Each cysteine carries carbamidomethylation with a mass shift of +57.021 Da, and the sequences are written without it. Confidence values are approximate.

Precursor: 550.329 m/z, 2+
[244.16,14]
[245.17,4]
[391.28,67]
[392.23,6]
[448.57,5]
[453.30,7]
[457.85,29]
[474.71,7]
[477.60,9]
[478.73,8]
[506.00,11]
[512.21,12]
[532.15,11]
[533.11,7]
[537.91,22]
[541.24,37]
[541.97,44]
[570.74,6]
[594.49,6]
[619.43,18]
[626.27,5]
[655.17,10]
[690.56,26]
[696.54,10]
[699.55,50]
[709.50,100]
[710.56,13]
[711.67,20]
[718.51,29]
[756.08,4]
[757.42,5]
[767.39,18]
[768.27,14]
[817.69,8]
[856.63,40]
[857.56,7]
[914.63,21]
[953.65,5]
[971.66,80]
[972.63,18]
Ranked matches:
1) KGPVVIDFPK (99%)
Modified residues: none; Chemical formula: C53H86N12O13; Monoisotopic mass: 1098.6437 Da; Bonds covered: 8 of 9; From protein: Acetolactate synthase (ilvB, A0A0H3K9N7); Location: 184-193; Observed mass: 1098.643 Da; Residues whose order the peaks leave open: P9-K10
Matched peaks: 244.16 = y2, 391.28 = y3, 619.43 = y5, 718.51 = y6, 817.69 = y7, 914.63 = y8, 457.85 = y8^2, 971.66 = y9, 594.49 = b6, 709.50 = b7, 856.63 = b8, 453.30 = a5, 477.60 = b9^2 or y9-H2O^2, 541.24 = precursor-H2O^2, 392.23 = y3 iso1, 710.56 = b7 iso1, 857.56 = b8 iso1, 972.63 = y9 iso1

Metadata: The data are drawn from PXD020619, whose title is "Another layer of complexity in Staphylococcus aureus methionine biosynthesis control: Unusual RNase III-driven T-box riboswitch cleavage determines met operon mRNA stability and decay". The biological material was derived from Staphylococcus aureus subsp. aureus str. Newman. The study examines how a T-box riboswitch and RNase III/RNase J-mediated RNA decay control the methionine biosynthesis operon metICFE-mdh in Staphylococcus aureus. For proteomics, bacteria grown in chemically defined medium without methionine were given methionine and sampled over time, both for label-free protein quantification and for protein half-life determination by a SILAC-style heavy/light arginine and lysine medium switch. Recorded for this sample: strain: Newman; material: cells; medium: chemically defined medium without methionine; treatment: methionine addition after methionine deprivation; dose: 10 mM methionine. Cleavage enzyme: trypsin. Fragment masses are of low resolution, good to about 0.5 m/z.